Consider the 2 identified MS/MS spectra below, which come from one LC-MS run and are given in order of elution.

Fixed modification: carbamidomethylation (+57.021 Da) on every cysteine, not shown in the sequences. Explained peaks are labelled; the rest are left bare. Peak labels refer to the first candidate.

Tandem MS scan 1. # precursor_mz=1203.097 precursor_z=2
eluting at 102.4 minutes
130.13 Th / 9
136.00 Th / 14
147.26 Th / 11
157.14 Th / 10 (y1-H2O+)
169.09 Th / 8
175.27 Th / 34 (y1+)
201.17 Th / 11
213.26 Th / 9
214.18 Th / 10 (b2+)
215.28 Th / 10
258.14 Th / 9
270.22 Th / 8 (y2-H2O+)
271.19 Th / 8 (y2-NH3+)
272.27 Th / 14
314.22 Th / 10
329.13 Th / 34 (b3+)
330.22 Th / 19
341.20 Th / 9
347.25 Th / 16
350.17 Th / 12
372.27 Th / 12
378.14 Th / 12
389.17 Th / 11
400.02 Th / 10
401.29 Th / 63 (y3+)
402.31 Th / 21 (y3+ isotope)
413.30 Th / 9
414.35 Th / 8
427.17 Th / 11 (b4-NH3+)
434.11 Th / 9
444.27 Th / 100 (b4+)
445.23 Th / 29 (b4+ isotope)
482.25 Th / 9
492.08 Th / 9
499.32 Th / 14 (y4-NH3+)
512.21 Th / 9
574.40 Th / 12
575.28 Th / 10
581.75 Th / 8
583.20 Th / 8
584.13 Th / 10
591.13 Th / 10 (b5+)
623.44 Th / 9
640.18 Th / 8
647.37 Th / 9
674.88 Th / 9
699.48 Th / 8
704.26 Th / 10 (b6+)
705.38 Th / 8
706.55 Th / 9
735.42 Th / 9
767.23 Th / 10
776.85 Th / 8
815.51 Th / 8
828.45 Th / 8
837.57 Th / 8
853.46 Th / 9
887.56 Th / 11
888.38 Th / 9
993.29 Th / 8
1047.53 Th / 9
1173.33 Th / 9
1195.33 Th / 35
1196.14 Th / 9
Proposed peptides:
#1 RGDDFITLNAEQAMQGAADILR (fairly confident)

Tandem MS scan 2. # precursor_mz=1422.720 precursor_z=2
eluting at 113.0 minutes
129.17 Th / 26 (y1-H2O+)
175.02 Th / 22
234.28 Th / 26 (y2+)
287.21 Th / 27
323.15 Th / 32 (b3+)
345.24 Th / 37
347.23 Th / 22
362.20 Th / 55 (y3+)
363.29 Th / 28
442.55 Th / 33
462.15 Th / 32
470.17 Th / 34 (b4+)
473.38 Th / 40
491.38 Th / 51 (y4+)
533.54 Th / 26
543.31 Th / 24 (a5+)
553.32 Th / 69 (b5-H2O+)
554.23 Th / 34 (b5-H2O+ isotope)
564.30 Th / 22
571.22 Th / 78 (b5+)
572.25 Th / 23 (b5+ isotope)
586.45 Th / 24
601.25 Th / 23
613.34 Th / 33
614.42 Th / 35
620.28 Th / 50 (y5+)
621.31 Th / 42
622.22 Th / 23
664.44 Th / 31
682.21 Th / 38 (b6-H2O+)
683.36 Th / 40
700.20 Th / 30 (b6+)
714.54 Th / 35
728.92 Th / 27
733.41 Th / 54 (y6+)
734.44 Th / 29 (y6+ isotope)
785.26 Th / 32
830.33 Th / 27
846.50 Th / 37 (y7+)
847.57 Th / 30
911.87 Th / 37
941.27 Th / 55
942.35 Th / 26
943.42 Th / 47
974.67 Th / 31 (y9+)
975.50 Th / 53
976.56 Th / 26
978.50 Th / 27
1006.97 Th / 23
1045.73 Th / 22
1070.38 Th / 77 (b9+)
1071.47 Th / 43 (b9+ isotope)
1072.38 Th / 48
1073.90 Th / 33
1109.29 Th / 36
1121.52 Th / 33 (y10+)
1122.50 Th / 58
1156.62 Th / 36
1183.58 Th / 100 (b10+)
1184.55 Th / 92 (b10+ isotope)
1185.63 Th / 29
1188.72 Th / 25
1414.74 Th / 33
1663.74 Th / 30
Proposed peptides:
#1 (-17.03)-QPNFTEKLELPSLQDFGALLEEQSK (confident)

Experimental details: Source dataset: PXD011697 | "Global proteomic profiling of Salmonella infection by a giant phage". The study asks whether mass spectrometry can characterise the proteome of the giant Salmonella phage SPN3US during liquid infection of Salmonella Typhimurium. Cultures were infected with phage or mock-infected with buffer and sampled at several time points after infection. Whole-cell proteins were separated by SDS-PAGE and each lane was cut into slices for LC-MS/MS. Conditions of this sample: organism: Salmonella enterica serovar Typhimurium; material: cells; medium: M9CA medium with glucose. Peptides were produced with trypsin as the protease. The measurements were made on Orbitrap Fusion Lumos. The fragment scans are low resolution (about ±0.5 m/z).